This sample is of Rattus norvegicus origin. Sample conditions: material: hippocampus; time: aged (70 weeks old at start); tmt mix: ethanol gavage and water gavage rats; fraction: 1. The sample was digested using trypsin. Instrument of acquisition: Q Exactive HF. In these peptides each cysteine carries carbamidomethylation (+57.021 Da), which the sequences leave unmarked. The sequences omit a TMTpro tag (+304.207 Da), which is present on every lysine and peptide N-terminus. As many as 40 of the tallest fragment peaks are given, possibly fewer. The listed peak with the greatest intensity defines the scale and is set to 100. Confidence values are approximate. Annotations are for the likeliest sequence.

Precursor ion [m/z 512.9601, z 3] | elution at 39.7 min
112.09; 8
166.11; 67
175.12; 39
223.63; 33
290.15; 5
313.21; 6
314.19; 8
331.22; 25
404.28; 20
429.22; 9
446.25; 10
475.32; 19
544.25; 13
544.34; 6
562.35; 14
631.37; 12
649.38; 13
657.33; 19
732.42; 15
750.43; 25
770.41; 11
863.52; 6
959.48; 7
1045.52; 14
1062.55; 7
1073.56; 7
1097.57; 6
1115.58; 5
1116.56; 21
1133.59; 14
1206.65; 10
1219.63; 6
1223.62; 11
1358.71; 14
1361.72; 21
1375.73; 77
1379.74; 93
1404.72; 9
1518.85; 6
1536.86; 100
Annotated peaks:
- immonium R-NH3, 112.09
- y2++, 166.11
- y1+, 175.12
- y3++, 223.63
- y2-H2O+, 313.21
- y2-NH3+, 314.19
- y2+, 331.22
- b1+, 404.28
- y3-NH3+, 429.22
- y3+, 446.25
- b2+, 475.32
- y4-NH3+, 544.25
- b3-H2O+, 544.34
- b3+, 562.35
- b4-H2O+, 631.37
- b4+, 649.38
- y5-NH3+, 657.33
- b5-H2O+, 732.42
- b5+, 750.43
- y6-NH3+, 770.41
- b6+, 863.52
- y9-NH3+, 1045.52
- y9+, 1062.55
- y10-H2O+, 1115.58
- y10-NH3+, 1116.56
- y10+, 1133.59
- b9+, 1206.65
- p+, 1536.86
Assignment: VASSTLLDDRR - very high
PTMs: only the fixed ones | Chemical formula: C58[13C]7H114N18[15N]2O22 | Precursor mass error: -0.5 ppm | Intensity explained: 68% | Bond coverage: 9 of 10 | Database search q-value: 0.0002 | Species: Rattus norvegicus | Measured neutral mass: 1535.858 Da | Stretches of unproven order: L7-D8